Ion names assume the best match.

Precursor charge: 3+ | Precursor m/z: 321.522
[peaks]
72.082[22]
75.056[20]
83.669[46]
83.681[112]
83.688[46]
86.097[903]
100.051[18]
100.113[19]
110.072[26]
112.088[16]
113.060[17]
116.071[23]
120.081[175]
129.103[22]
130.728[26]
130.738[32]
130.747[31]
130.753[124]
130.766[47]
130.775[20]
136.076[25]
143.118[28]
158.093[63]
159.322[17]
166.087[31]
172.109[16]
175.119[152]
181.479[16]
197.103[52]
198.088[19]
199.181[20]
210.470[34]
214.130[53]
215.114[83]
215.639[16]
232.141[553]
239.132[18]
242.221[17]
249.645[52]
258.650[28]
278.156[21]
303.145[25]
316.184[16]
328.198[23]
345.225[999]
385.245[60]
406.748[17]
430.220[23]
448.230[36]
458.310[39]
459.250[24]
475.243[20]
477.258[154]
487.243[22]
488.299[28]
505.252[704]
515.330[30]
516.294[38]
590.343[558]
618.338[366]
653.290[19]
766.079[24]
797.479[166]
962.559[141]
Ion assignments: immonium L/I 86.10, immonium R-NH3 112.09, immonium F 120.08, y1-NH3 158.09, y1 175.12, b2-NH3 197.10, b2 214.13, y2-NH3 215.11, y2 232.14, y3-NH3 328.20, y3 345.23, b4-H2O 430.22, b4 448.23, y4 458.31, a5 477.26, b5-H2O 487.24, b5 505.25, y5 515.33, a6 590.34, b6 618.34, parent 962.56
Best hit: GRFSGLLGR, firm, 99%
Cleavages seen: 6 of 8 | Organism: Homo sapiens | Observed mass: 961.544 Da | Order taken from the database: G1-R2, F3-S4

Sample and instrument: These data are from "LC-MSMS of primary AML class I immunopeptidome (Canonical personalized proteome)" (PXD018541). Sample source (organism): Homo sapiens. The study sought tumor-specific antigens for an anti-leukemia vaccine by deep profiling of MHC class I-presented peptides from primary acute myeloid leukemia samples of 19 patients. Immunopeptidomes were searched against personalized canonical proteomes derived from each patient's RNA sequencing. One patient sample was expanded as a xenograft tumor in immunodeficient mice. Conditions of this sample: material: xenograft tumor from NSG mouse; clinical group: acute myeloid leukemia; extract: MHC class I peptides. Digestion enzyme: none used. For these measurements the instrument was Q Exactive HF.